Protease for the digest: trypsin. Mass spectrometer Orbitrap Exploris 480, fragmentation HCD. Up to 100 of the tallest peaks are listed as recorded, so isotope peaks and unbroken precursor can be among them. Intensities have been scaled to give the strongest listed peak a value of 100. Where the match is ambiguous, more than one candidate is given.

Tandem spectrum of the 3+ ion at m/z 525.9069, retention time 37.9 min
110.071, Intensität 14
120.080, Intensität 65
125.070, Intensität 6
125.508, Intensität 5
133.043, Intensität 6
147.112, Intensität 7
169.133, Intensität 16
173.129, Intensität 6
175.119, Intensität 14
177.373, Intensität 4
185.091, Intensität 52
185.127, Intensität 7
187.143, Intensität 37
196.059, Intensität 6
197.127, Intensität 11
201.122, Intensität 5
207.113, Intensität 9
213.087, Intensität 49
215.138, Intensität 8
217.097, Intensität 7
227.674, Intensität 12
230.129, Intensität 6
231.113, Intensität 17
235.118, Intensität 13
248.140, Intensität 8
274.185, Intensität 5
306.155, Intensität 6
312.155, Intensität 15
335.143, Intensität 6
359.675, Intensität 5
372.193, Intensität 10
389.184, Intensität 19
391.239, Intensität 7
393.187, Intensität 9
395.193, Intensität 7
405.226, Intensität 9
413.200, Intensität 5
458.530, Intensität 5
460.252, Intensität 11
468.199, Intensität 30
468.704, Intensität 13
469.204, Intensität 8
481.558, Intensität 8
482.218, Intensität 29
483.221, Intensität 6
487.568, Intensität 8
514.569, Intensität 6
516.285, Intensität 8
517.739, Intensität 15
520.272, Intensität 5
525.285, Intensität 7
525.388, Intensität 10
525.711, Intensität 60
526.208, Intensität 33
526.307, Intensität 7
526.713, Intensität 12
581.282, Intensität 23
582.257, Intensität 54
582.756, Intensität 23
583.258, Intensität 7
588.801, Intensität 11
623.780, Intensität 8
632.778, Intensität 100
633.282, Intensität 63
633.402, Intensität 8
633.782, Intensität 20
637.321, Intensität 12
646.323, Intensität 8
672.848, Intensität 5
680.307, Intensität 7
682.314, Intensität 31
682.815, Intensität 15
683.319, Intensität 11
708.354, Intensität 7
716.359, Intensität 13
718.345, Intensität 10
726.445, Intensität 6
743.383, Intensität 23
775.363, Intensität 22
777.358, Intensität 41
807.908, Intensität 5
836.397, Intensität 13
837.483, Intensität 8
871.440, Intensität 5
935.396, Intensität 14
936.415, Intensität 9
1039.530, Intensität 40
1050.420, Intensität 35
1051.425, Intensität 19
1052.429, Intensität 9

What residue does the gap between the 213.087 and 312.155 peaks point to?
They sit 99.068 apart, and that matches valine (V) (residue mass 99.068).

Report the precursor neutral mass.
1574.699 Da, found by subtracting 1.00728 from the m/z and multiplying the difference by 3.

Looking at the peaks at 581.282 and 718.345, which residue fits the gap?
A gap of 137.063 fits histidine (H), residue mass 137.059.

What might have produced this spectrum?
DPVTIDC[Carbamidomethyl]GHVFC[Carbamidomethyl]R
Match confidence: confident, 99%

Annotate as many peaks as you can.
110.071 -> imm(H), 120.080 -> imm(F), 133.043 -> imm(C(cam)), 169.133 -> PV-28 internal, 173.129 -> VT-28 internal, 175.119 -> y1, 185.091 -> a2, 187.143 -> TI-28 internal, 197.127 -> PV internal, 201.122 -> VT internal, 213.087 -> b2, 215.138 -> TI internal, 312.155 -> b3, 335.143 -> y2, 359.675 -> y5^2, 395.193 -> b4-18, 413.200 -> b4, 468.199 -> y7^2, 468.704 -> y7^2 13C, 469.204 -> y7^2 13C2, 482.218 -> y3, 483.221 -> y3 13C, 581.282 -> y4, 582.257 -> y9^2, 582.756 -> y9^2 13C, 583.258 -> y9^2 13C2, 623.780 -> y10-18^2, 632.778 -> y10^2, 633.282 -> y10^2 13C, 633.782 -> y10^2 13C2, 682.314 -> y11^2, 682.815 -> y11^2 13C, 683.319 -> y11^2 13C2, 718.345 -> y5, 775.363 -> y6, 935.396 -> y7, 1050.420 -> y8, 1051.425 -> y8 13C, 1052.429 -> y8 13C2

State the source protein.
Tripartite motif-containing protein 26 (TRIM26, Q12899), residues 25 to 37.

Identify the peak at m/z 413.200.
m/z 413.200 = b4; the first 4 residues (DPVT), charge 1+.

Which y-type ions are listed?
y1, y2, y3, y4, y5, y6, y7, y8, y9, y10 and y11.